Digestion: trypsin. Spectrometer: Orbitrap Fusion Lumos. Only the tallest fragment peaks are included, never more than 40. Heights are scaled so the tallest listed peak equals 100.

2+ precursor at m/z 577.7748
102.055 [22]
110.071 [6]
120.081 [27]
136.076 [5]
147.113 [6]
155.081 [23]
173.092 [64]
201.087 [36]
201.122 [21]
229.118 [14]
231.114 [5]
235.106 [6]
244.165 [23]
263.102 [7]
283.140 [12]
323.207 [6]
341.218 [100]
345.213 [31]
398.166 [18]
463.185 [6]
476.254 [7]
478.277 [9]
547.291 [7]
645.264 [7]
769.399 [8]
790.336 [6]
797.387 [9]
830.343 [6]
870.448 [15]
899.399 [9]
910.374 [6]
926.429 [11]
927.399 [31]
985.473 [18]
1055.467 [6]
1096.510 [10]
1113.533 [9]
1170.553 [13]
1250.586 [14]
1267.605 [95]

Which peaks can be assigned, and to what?
147.113 y1, 345.213 y3, 476.254 y4, 547.291 y5, 797.387 y7, 926.429 y8, 1055.467 y9, 229.118 b2, 201.122 a2, 102.055 immonium E, 136.076 immonium Y

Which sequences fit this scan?
VEESYAMPTK
How sure: 99%

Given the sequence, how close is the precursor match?
With a calculated m/z of 577.7735, the error comes to +2.2 ppm.

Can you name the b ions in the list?
b2.